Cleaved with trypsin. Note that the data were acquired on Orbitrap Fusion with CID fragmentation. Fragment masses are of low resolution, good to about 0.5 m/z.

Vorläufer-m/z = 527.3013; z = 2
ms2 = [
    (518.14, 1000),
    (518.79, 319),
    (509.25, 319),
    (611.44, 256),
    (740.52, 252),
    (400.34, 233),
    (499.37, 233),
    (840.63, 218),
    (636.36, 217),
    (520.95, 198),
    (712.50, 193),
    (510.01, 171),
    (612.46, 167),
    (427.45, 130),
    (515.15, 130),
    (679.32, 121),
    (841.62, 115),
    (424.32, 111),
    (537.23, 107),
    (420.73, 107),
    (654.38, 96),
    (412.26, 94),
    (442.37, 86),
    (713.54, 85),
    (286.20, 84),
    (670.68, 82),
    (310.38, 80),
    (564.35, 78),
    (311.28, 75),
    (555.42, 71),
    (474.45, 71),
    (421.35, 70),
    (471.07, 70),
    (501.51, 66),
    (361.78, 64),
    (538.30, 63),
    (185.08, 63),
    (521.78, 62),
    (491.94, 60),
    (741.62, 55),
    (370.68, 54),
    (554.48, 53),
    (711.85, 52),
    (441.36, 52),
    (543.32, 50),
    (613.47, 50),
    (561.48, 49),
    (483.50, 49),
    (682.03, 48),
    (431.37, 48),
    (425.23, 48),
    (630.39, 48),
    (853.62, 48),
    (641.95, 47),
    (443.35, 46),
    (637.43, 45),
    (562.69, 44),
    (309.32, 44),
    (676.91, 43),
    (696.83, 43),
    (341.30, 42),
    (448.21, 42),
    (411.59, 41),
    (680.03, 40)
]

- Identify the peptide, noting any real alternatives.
  EAIQLVNTR(+10)
Probability correct: 0.99

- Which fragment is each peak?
  518.14 parent-H2O^2, 740.52 y6, 400.34 y3, 499.37 y4, 636.36 b6-H2O, 612.46 y5, 427.45 y7^2, 424.32 b4-H2O, 654.38 b6, 442.37 b4, 286.20 y2 or a3, 555.42 b5, 741.62 y6 isotope, 613.47 y5 isotope, 853.62 y7

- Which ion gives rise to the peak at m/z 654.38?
  The signal at m/z 654.38 is annotated b6: the first 6 residues (EAIQLV), charge 1+.